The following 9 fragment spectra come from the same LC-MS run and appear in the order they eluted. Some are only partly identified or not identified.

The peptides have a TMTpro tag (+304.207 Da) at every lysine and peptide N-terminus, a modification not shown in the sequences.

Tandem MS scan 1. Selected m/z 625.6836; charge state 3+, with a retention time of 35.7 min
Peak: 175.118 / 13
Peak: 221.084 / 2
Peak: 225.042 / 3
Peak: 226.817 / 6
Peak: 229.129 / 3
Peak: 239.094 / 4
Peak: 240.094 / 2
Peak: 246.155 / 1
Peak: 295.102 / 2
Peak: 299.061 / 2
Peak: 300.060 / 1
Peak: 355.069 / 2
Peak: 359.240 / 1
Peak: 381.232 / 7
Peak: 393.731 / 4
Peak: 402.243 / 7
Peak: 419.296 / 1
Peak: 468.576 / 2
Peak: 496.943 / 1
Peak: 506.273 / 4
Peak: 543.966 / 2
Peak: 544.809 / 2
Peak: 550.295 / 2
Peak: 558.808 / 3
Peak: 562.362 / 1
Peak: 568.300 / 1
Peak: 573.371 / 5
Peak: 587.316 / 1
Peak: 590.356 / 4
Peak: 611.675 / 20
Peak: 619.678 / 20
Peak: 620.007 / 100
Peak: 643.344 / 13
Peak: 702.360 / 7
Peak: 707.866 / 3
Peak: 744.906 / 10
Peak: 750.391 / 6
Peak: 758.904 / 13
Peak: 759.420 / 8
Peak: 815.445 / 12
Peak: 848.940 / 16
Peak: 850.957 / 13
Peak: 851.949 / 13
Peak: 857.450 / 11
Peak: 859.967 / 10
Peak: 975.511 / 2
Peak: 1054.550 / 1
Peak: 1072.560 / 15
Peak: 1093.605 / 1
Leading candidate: REGRPSEGETLIAR
Estimated probability: 99%
Assigned peaks: y1 +R at 175.12 | y2 +A at 246.16 | y3 +I at 359.24 | y5 +TL at 573.37 | y9 at 975.51 | y10 +P at 1072.56 | y12(2+) +GR at 643.34 | y13(2+) +E at 707.87 | b2 +RE at 590.36 | b4(2+) +GR at 402.24 | b7(2+) +PSE at 558.81 | b8(2+) +G at 587.32 | b10(2+) +ET at 702.36 | b11(2+) +L at 758.90 | b12(2+) +I at 815.45 | b13(2+) +A at 850.96 | y2-17 at 229.13 | y10-18 at 1054.55 | b4-17(2+) at 393.73 | b7-17(2+) at 550.30 | b11-17(2+) at 750.39 | a2 at 562.36 | prec-18(3+) at 619.68 | prec-17(3+) at 620.01

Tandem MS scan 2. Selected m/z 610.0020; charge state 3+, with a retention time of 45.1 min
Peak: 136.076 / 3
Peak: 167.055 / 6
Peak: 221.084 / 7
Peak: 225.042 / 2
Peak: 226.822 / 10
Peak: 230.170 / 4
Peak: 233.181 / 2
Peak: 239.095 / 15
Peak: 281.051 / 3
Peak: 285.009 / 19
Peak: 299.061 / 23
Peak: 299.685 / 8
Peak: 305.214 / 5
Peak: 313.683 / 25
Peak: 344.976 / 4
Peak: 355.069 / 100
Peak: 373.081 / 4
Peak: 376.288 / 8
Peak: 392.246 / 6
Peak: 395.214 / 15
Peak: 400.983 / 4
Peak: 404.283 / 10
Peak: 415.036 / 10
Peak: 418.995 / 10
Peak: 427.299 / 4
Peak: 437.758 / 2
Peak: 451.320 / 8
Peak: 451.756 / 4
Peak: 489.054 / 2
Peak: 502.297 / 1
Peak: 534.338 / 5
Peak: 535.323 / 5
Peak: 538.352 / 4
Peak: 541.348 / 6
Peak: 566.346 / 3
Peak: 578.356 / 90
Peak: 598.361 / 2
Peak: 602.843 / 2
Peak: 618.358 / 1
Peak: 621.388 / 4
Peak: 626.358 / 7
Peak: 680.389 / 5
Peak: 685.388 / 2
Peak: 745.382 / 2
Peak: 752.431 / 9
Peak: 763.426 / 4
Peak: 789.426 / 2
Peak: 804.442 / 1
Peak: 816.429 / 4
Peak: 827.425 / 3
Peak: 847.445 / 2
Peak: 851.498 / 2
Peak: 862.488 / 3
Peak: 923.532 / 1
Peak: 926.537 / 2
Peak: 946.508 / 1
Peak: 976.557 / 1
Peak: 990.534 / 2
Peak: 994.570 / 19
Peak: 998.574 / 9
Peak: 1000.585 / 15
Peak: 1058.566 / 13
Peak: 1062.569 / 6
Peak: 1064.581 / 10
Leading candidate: SPHYIVM(+15.99)NDK
Estimated probability: 90%
Assigned peaks: y1 +K at 451.32 | y2 +D at 566.35 | y3 +N at 680.39 | y4 +M(+15.99) at 827.43 | b1 +S at 392.25 | b3 +PH at 626.36 | b3(2+) at 313.68 | b4 +Y at 789.43 | b4(2+) at 395.21 | b5(2+) +I at 451.76 | y4-64 at 763.43 | a3 at 598.36 | Imm-Y at 136.08 | intact tag at 305.21

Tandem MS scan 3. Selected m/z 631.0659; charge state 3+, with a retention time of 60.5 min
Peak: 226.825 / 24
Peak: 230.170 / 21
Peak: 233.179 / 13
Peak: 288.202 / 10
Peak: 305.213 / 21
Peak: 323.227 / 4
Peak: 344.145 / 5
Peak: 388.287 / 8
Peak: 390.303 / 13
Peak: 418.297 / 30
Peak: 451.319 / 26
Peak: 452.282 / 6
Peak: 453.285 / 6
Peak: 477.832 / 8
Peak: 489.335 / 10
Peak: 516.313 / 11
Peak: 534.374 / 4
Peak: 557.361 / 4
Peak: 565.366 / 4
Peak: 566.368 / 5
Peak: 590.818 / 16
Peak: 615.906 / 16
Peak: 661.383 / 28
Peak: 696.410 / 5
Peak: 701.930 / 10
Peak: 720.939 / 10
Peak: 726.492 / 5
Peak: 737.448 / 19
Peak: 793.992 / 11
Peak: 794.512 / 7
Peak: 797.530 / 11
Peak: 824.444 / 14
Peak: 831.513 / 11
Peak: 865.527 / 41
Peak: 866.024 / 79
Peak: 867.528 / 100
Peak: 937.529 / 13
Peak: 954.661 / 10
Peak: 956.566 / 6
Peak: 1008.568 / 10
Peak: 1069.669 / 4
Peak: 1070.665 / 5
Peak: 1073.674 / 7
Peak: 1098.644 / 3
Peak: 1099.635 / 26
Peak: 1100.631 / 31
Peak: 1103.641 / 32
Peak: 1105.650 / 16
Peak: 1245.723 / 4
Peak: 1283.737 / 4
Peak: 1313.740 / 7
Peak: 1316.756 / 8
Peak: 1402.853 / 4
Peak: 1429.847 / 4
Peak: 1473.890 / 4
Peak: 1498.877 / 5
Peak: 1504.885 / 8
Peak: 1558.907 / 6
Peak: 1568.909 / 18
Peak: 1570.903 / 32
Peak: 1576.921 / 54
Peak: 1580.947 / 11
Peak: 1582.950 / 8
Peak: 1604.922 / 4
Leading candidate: IAGDYIAKK
Estimated probability: 99%
Assigned peaks: y1 +K at 451.32 | y3 +AK at 954.66 | y3(2+) at 477.83 | y4(2+) +I at 534.37 | y5(2+) +Y at 615.91 | y7 +GD at 1402.85 | y7(2+) at 701.93 | y8 +A at 1473.89 | y8(2+) at 737.45 | b1 +I at 418.30 | b2 +A at 489.34 | b4 +GD at 661.38 | b5 +Y at 824.44 | b6 +I at 937.53 | b7 +A at 1008.57 | b8(2+) +K at 720.94 | a1 at 390.30 | intact tag at 305.21

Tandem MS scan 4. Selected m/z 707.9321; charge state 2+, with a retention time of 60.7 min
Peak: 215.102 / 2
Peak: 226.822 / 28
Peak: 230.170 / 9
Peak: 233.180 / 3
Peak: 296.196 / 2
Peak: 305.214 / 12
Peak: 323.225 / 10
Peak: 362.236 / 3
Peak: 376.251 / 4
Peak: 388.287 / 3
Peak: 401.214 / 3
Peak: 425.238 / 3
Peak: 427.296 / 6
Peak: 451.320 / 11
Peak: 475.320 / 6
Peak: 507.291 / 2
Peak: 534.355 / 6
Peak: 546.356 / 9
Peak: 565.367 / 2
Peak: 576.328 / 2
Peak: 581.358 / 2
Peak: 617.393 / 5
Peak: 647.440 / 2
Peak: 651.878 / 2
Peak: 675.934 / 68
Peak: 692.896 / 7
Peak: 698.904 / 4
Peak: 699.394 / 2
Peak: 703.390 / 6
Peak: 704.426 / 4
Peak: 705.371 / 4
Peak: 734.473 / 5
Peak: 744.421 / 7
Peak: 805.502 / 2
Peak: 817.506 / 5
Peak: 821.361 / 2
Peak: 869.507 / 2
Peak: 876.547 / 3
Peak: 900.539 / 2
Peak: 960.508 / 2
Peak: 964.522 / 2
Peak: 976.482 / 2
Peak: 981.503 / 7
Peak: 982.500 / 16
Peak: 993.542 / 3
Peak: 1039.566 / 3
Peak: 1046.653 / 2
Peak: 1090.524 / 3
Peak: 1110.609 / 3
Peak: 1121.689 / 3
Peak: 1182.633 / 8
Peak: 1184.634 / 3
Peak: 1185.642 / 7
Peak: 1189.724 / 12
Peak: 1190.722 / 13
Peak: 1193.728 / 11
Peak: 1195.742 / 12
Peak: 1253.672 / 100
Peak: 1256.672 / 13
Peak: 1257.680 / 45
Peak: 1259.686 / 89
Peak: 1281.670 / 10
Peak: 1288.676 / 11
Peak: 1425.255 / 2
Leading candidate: GLAASLM(+15.99)K
Estimated probability: 90%
Assigned peaks: y1 +K at 451.32 | y5 at 869.51 | b1 +G at 362.24 | b2 +L at 475.32 | b3 +A at 546.36 | b4 +A at 617.39 | b5 +S at 704.43 | b6 +L at 817.51 | y2-64 at 534.36 | y3-64 at 647.44 | y4-64 at 734.47 | y6-64 at 876.55 | prec-64(2+) at 675.93 | intact tag at 305.21

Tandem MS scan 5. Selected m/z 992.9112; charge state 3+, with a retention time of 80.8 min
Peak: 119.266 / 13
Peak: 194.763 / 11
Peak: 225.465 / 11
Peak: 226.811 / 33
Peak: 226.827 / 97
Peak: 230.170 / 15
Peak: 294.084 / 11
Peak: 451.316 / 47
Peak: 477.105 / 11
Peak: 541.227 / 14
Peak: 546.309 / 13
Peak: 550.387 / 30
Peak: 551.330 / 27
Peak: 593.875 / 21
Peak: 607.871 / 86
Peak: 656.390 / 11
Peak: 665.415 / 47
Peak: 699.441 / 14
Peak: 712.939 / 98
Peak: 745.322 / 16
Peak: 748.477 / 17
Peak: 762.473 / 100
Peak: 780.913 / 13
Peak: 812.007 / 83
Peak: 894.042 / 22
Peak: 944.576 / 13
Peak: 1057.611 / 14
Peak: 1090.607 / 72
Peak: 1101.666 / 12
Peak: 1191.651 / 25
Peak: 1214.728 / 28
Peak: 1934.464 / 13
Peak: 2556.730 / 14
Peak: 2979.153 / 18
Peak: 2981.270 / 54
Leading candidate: YNSKLPIVVYTPDNVDVK
Estimated probability: 99%
Assigned peaks: y1 +K at 451.32 | y2 +V at 550.39 | y3 +D at 665.42 | y7 at 1090.61 | y8 +T at 1191.65 | b4(2+) at 551.33 | b5 +L at 1214.73 | b5(2+) at 607.87 | b7(2+) +PI at 712.94 | b8(2+) +V at 762.47 | b9(2+) +V at 812.01 | internal PDNVD at 541.23

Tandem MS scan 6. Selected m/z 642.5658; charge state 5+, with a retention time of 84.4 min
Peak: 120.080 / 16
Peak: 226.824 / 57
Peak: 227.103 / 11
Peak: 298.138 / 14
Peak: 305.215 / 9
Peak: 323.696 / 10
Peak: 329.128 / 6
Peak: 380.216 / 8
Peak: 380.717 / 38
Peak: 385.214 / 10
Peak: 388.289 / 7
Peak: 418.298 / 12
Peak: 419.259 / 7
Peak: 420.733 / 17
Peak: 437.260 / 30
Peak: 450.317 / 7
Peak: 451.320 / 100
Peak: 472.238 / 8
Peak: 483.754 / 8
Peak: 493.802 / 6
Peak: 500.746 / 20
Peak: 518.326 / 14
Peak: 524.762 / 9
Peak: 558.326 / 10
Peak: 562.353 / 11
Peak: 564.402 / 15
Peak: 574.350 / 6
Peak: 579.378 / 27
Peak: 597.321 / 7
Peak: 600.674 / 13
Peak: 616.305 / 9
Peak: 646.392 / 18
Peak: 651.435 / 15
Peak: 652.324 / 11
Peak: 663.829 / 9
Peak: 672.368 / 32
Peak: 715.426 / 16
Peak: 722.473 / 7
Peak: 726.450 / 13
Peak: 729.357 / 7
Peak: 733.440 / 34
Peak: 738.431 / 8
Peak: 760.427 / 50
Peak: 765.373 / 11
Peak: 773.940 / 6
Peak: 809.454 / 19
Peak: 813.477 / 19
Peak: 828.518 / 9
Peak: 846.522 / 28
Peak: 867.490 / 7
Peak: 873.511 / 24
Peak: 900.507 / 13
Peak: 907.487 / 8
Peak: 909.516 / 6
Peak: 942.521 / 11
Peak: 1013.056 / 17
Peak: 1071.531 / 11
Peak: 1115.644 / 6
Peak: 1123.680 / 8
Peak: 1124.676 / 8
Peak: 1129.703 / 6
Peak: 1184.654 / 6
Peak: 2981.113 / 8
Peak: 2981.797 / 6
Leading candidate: LIDSIIPEPLGGAHRNPEAMAASLK
Estimated probability: 90%
Assigned peaks: y1 +K at 451.32 | y2 +L at 564.40 | y3 +S at 651.44 | y4 +A at 722.47 | y15(2+) at 907.49 | b1 +L at 418.30 | b4 +IDS at 733.44 | b5 +I at 846.52 | b4-18 at 715.43 | b5-18 at 828.52 | internal PEA at 298.14 | intact tag at 305.22
Probable second peptide in the scan: NVQNLLESFQK [z=3] - b2 at 518.33 | y2 at 579.38 | y3 at 726.45 | b4 at 760.43 | y4 at 813.48 | b5 at 873.51 | y5 at 942.52 | b7 at 1115.64

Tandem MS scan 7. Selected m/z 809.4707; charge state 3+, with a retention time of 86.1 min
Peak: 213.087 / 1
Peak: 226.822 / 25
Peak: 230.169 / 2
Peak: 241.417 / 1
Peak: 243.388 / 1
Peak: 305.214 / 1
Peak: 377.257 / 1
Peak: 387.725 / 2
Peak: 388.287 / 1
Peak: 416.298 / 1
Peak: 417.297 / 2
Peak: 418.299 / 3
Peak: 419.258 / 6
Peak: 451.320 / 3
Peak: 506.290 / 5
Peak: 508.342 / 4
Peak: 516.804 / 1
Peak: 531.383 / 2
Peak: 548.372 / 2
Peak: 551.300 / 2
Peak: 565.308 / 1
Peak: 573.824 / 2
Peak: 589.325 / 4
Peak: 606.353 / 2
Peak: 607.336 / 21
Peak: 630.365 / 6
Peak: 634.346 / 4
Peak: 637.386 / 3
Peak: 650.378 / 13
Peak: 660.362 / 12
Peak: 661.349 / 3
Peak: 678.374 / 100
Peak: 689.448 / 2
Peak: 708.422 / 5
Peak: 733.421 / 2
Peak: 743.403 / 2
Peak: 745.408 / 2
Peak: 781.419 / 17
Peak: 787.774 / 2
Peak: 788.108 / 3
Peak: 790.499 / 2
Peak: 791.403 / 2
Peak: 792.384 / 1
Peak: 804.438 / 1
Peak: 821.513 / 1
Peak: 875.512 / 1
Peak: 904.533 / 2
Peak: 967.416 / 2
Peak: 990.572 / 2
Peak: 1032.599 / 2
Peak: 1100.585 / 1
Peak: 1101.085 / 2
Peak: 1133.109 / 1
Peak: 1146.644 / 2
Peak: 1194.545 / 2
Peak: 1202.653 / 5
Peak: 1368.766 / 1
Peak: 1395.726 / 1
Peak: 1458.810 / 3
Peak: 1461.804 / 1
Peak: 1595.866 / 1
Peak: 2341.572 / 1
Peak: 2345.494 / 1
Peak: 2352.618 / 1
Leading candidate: IISATNQNLAQFIAEGK
Estimated probability: 90%
Assigned peaks: y1 +K at 451.32 | y2 +G at 508.34 | y3 +E at 637.39 | y4 +A at 708.42 | y5 +I at 821.51 | b1 +I at 418.30 | b2 +I at 531.38 | b4 +SA at 689.45 | b5 +T at 790.50 | b6 +N at 904.53 | b7 +Q at 1032.60 | b8 +N at 1146.64 | b11 +LAQ at 1458.81 | intact tag at 305.21

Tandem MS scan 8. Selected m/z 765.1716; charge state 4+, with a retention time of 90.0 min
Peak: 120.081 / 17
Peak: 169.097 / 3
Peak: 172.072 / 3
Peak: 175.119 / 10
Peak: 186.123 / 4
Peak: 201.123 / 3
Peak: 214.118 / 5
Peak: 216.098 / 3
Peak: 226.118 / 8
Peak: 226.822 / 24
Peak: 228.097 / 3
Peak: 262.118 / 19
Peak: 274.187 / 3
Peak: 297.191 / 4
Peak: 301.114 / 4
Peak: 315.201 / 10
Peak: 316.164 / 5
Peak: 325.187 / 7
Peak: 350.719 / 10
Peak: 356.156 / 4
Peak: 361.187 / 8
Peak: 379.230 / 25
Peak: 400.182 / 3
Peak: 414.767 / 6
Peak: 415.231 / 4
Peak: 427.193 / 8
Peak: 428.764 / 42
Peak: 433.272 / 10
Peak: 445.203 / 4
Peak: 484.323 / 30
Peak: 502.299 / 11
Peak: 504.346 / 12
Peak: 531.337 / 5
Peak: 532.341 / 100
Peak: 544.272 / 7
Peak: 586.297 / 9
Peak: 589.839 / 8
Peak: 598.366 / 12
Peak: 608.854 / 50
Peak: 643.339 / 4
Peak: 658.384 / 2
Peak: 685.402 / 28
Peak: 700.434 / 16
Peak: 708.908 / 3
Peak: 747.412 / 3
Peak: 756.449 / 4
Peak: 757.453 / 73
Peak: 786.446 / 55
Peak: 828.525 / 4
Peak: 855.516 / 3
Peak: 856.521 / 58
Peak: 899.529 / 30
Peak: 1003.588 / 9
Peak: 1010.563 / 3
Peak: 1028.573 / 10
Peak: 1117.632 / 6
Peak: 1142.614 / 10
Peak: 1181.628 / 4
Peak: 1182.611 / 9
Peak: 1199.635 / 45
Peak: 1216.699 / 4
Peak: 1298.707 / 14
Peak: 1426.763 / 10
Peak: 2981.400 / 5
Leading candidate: AGVPAGVFNVVTGSAGAVGNELTSNPLVR
Estimated probability: 99%
Assigned peaks: y1 +R at 175.12 | y2 +V at 274.19 | y4 +PL at 484.32 | y5 +N at 598.37 | y6 +S at 685.40 | y7 +T at 786.45 | y8 +L at 899.53 | y9 +E at 1028.57 | y10 +N at 1142.61 | y11 +G at 1199.64 | y12 +V at 1298.71 | y14 +GA at 1426.76 | b2 +AG at 433.27 | b3 +V at 532.34 | b5 +PA at 700.43 | b6 +G at 757.45 | b7 +V at 856.52 | b8 +F at 1003.59 | b9 +N at 1117.63 | b10 +V at 1216.70 | y9-18 at 1010.56 | y11-18 at 1181.63 | y11-17 at 1182.61 | a3 at 504.35 | a7 at 828.53 | internal PA at 169.10 | internal GN at 172.07 | internal NV-28 at 186.12 | internal VT at 201.12 | internal NV at 214.12 | internal GSA at 216.10 | internal PAG at 226.12 | internal FN at 262.12 | internal GNE at 301.11 | internal NPL at 325.19 | internal VFN at 361.19 | internal VGNE at 400.18 | internal PAGVFN at 586.30 | Imm-F at 120.08

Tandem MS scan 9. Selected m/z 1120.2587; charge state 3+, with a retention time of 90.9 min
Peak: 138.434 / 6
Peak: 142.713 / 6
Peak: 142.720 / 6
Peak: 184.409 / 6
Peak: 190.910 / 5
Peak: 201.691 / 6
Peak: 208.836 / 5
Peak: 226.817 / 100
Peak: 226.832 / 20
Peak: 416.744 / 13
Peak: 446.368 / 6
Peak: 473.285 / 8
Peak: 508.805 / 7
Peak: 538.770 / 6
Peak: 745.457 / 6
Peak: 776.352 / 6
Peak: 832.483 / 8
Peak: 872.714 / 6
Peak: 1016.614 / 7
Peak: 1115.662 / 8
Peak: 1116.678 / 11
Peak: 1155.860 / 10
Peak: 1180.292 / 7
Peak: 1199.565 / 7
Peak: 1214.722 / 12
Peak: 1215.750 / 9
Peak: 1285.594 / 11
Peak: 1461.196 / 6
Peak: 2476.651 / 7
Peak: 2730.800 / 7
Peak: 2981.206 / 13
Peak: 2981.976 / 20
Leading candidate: SGVGGGILAVVPGVM(+15.99)GIAAFSPPLDEDGNSVR
Estimated probability: 60%
Assigned peaks: y7 at 776.35 | y12 at 1285.59 | b7 at 832.48 | b9 +LA at 1016.61 | b10 +V at 1115.66 | b11 +V at 1214.72

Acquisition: Enzymatic digestion was performed using trypsin. MS/MS acquired on Orbitrap Fusion Lumos.